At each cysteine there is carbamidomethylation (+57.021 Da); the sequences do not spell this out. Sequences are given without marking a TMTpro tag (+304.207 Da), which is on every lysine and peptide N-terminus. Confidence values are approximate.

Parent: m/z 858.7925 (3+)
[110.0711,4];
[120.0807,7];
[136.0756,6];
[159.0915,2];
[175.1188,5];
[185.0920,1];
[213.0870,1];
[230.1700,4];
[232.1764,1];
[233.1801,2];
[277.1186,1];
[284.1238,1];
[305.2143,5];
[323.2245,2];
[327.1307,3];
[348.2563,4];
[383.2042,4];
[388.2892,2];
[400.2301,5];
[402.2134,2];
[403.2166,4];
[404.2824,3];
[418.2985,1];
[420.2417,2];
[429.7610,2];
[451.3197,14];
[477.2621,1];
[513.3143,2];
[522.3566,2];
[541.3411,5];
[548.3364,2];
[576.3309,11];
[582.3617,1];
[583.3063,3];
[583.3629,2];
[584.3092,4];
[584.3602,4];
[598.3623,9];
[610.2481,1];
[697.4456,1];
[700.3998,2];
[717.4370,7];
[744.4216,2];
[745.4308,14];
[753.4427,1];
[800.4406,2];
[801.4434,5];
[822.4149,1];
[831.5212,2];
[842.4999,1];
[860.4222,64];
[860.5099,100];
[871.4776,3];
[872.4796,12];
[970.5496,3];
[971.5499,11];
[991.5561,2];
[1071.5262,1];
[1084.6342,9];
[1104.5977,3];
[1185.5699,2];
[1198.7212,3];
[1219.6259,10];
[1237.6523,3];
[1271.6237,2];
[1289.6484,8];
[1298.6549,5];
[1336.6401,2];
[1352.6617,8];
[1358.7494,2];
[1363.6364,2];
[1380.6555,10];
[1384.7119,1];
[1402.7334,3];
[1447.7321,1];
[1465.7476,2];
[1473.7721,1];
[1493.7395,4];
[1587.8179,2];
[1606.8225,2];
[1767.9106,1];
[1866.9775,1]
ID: VHGFLMNDCLLVATWLPQR [0.99]
Modified residues: only the fixed ones
Monoisotopic mass: 2573.3571 Da
Explained intensity: 20%
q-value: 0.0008
Observed mass: 2573.356 Da
Identified fragments: 110.0711 imm(H), 120.0807 imm(F), 159.0915 imm(W), 175.1188 y1, 305.2143 intact tag, 383.2042 y3-NH3, 400.2301 y3, 404.2824 b1, 429.7610 b5++, 477.2621 y8-NH3++, 513.3143 y4, 541.3411 b2, 598.3623 b3, 717.4370 a4, 745.4308 b4, 800.4406 y6, 871.4776 y7, 970.5496 y8, 971.5499 b6-H2O

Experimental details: Derived from Rattus norvegicus. The protein sample was treated with trypsin for digestion. Spectrometer: Q Exactive HF.